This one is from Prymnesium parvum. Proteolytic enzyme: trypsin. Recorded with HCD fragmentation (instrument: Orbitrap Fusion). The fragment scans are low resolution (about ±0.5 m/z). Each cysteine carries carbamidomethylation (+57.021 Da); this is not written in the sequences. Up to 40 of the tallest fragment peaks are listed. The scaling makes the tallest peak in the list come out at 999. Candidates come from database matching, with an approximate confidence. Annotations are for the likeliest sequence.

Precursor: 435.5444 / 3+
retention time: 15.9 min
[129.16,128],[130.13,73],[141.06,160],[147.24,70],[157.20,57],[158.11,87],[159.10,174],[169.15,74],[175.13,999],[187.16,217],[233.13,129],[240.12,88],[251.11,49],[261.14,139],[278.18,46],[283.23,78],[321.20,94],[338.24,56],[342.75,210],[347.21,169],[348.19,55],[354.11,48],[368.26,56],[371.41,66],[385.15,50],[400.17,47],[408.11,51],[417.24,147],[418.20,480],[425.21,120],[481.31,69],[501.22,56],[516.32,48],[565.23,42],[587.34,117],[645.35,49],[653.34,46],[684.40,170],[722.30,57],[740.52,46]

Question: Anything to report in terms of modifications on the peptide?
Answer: The answer is yes: oxidation on M9.

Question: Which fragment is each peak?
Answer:
- y1 +R, 175.13
- y3 +GD, 347.21
- y4 +A, 418.20
- y5 +M(+15.99), 565.23
- y5++, 283.23
- b4, 368.26
- b5 +L, 481.31
- b7 +DG, 653.34
- b8 +S, 740.52
- y1-H2O, 157.20
- y1-NH3, 158.11
- y4-H2O, 400.17

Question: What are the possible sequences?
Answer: KPAALDGSM(+15.99)AGDR (99%)

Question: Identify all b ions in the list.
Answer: b4, b5, b7 and b8.

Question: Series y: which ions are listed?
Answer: y1, y3, y4 and y5.

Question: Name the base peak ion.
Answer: m/z 175.13, ion y1, the last residue (R), charge 1+.

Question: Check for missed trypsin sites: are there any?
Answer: There are none.